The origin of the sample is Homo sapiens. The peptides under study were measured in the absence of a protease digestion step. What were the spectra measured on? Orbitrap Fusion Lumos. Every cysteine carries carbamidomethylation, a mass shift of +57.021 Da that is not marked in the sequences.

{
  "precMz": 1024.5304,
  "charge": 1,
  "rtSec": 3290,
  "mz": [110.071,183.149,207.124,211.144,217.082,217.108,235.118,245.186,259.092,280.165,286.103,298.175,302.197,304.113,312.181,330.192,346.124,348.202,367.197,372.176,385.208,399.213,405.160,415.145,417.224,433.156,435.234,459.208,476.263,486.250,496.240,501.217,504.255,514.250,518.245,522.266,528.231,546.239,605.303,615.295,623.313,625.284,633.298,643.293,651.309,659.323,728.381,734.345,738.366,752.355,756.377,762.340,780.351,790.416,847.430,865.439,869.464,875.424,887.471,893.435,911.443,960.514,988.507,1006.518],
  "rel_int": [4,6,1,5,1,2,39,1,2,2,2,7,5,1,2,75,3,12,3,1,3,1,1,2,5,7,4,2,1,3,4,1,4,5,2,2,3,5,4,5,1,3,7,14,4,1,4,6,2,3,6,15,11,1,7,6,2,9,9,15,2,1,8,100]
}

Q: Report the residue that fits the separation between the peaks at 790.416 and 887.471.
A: Difference 97.055, in line with proline (P) (residue mass 97.053).

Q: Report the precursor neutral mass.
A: 1023.523 Da, found by subtracting 1.00728 from the m/z and multiplying the difference by 1.

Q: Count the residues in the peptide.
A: Residues: 9.

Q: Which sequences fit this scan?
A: HPISSEELL
Certainty: 99%

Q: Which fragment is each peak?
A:
  110.07 Imm-H
  183.15 internal PI-CO
  207.12 a2+
  211.14 internal PI
  217.08 internal SE
  235.12 b2+
  245.19 y2+
  259.09 internal EE
  280.17 internal PIS-H2O
  286.10 internal SSE-H2O
  298.18 internal PIS
  304.11 internal SSE
  346.12 internal SEE
  348.20 b3+
  372.18 internal EEL
  385.21 internal PISS
  417.22 b4-H2O+
  433.16 internal SSEE
  435.23 b4+
  459.21 internal SEEL
  504.26 b5-H2O+
  514.25 internal PISSE
  522.27 b5+
  623.31 a6+
  633.30 b6-H2O+
  643.29 internal PISSEE
  651.31 b6+
  659.32 y6-H2O+
  752.36 a7+
  762.34 b7-H2O+
  780.35 b7+
  790.42 y7+
  865.44 a8+
  869.46 y8-H2O+
  875.42 b8-H2O+
  887.47 y8+
  893.44 b8+
  1006.52 precursor-H2O+

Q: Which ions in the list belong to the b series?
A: b2, b3, b4, b5, b6, b7 and b8.

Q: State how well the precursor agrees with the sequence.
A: The calculated m/z comes out at 1024.5310, for an error of -0.5 ppm.

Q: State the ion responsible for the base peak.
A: m/z: 1006.518 | Ion: precursor-H2O+ | Description: the whole peptide after loss of water